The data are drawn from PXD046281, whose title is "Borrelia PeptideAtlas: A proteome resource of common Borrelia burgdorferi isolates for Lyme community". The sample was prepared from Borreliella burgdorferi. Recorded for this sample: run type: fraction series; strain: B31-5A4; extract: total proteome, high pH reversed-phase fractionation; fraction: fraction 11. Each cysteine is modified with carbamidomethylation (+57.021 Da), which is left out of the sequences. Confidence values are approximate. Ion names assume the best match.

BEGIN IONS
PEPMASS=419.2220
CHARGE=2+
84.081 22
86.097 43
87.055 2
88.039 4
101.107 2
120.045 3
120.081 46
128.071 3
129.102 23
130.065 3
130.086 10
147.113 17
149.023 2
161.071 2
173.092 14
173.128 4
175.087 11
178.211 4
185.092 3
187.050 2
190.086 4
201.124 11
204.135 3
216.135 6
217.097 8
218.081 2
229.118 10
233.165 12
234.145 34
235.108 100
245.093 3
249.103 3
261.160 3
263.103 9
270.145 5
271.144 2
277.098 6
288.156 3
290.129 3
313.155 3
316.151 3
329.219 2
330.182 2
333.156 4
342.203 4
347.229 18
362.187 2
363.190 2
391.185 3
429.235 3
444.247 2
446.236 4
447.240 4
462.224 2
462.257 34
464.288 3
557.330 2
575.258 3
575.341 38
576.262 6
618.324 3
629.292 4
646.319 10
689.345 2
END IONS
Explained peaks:
147.113,y1+ +K
234.145,y2+ +S
347.229,y3+ +L
462.257,y4+ +N[+0.9840]
575.341,y5+ +I
263.103,b2+ +N[+0.9840]F
129.102,y1-H2O+
130.086,y1-NH3+
216.135,y2-H2O+
329.219,y3-H2O+
444.247,y4-H2O+
557.330,y5-H2O+
245.093,b2-H2O+
88.039,a1+
235.108,a2+
173.128,int(LS-CO)
201.124,int(LS)
229.118,int(IN[+0.9840])
233.165,int(FI-CO)
261.160,int(FI)
316.151,int(N[+0.9840]LS)
342.203,int(IN[+0.9840]L)
429.235,int(IN[+0.9840]LS)
84.081,imm K-NH3
86.097,imm L/I
101.107,imm K
120.081,imm F
Proposed sequence: N[+0.9840]FIN[+0.9840]LSK
Confidence: 0.99
Mods: deamidation on N1 and deamidation on N4
Elemental formula: C38H60N8O13
Calculated monoisotopic mass: 836.4280 Da
Precursor error: +1.7 ppm
Intensity explained: 76%
Backbone bonds with an ion: 5 of 6
Neutral mass: 836.429 Da
Stretches of unproven order: N1-F2